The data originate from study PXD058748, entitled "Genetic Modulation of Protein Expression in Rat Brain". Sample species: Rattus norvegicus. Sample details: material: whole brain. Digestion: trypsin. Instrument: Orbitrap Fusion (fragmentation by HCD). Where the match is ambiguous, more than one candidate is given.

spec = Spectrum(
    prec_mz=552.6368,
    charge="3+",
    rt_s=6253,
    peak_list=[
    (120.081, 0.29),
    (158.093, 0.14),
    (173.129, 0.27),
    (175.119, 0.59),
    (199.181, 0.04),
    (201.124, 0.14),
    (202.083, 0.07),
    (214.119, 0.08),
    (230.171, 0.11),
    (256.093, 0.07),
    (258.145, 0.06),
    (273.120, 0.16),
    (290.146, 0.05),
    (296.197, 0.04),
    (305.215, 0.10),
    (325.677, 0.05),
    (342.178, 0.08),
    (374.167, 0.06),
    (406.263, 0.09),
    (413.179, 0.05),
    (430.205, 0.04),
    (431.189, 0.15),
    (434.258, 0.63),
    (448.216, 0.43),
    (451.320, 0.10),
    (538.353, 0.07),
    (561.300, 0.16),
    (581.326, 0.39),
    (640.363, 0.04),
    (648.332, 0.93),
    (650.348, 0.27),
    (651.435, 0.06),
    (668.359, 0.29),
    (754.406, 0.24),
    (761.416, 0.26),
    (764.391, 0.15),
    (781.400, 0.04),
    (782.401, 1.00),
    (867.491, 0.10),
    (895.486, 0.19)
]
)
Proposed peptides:
1. (+304.21)-EFSNLISLGTDR	very high, 99%
PTMs: a TMTpro tag on the N-terminus | Theoretical neutral mass: 1654.8851 Da | Intensity explained: 90% | Cleavages seen: 10 of 11 | Order not fixed by the main ion series: G9-T10
Peak annotations:
immonium F 120.081
y1-NH3 158.093
internal IS-CO 173.129
y1 175.119
internal IS 201.124
internal SN 202.083
internal SLG 258.145
y2-NH3 273.120
y2 290.146
intact tag 305.215
y3-NH3 374.167
a1 406.263
y4-H2O 430.205
y4-NH3 431.189
b1 434.258
y4 448.216
y5 561.300
b2 581.326
a3 640.363
y6 648.332
b3-H2O 650.348
b3 668.359
a4 754.406
y7 761.416
b4-H2O 764.391
b4 782.401
a5 867.491
b5 895.486